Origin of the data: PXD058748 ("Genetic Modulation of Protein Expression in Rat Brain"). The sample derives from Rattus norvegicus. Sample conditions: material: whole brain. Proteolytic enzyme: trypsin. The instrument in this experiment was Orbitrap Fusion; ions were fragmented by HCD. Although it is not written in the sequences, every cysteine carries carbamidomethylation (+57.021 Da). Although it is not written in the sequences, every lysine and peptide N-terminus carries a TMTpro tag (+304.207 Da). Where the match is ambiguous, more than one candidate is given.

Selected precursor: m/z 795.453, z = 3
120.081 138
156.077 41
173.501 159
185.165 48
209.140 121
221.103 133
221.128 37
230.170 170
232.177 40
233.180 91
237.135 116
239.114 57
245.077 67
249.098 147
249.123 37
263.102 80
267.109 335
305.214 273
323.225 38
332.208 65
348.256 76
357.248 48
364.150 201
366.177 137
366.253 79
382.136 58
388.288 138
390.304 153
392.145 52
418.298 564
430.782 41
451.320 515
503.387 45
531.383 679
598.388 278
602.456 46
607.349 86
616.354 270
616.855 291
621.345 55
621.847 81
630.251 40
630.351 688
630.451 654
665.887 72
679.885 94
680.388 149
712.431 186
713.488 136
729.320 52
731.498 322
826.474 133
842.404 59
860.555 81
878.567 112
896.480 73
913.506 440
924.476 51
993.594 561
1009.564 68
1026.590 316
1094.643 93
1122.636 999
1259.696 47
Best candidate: LIVTFDEHVISNNFK
Confidence: 99%
Modified residues: only the fixed ones; Chemical formula: C98[13C]14H176N22[15N]4O30; Bonds covered: 14 of 14; Source protein: Rap1 GTPase-activating protein (Rap1gap, A0A8I5ZN32); Location: 244-258; Taxon: Rattus norvegicus; Precursor neutral mass: 2383.337 Da; Residues whose order the peaks leave open: none
Annotation:
- 120.081: imm F
- 209.140: int(HV-CO)
- 221.128: int(TF-CO)
- 237.135: int(HV)
- 239.114: int(EH-CO)
- 245.077: int(DE)
- 249.098: int(EH-H2O)
- 249.123: int(TF)
- 263.102: int(FD)
- 267.109: int(EH)
- 305.214: intact tag
- 364.150: int(TFD)
- 366.177: int(EHV)
- 382.136: int(DEH)
- 390.304: a1
- 392.145: int(FDE)
- 418.298: b1
- 451.320: y1
- 503.387: a2
- 531.383: b2
- 598.388: y2
- 602.456: a3
- 621.345: b8-H2O^2
- 621.847: b8-H2O^2 iso1
- 630.351: b8^2
- 630.451: b3
- 679.885: b9^2
- 680.388: b9^2 iso1
- 712.431: y3
- 713.488: b4-H2O
- 731.498: b4
- 826.474: y4
- 860.555: b5-H2O
- 878.567: b5
- 896.480: y5-NH3
- 913.506: y5
- 993.594: b6
- 1009.564: y6-NH3
- 1026.590: y6
- 1094.643: a7
- 1122.636: b7
- 1259.696: b8